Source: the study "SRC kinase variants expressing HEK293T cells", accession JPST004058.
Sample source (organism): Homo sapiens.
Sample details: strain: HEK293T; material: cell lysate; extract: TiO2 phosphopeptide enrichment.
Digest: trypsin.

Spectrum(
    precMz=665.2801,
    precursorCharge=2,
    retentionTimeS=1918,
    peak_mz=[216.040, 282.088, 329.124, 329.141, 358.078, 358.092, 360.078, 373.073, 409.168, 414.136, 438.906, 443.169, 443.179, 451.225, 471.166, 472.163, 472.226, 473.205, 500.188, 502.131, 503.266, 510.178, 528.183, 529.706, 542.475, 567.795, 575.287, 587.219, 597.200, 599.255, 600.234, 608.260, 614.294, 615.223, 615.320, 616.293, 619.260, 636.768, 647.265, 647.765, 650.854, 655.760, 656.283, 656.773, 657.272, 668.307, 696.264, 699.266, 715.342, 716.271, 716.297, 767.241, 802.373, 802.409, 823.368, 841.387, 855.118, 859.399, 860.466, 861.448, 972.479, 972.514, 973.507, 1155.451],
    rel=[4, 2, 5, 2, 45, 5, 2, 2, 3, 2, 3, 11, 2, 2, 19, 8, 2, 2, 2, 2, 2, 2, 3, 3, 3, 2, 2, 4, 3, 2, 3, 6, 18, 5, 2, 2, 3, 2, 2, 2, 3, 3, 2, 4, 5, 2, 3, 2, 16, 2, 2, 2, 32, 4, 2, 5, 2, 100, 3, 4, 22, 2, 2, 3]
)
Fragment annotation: y7 = 859.399, b3 = 358.078, y6 = 802.373, y8 = 972.479, b4 = 471.166, y4 = 614.294, y5 = 715.342, a4 = 443.169, y9^2+ = 608.260, y7-18 = 841.387, p-17^2+ M+1 = 657.272, b6 = 615.223, a6 = 587.219, Y(ph) immonium = 216.040, p-17^2+ = 656.773, b10 = 1155.451, b5 = 528.183, b6-18 = 597.200, p-18^2+ = 656.283, y9-18^2+ = 599.255, b7 = 716.271, y10^2+ = 636.768, p-98^2+ = 616.293, y3 = 451.225, b5-18 = 510.178, a5 = 500.188
Rank 1: GGY(ph)IGSTYFER - 0.99
Modifications: phosphorylation on Y3 | Mass error: +1.4 ppm | Bonds covered: 9 of 10 | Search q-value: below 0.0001 | Organism: Homo sapiens | Measured neutral mass: 1328.546 Da | Residues whose order the peaks leave open: F9-E10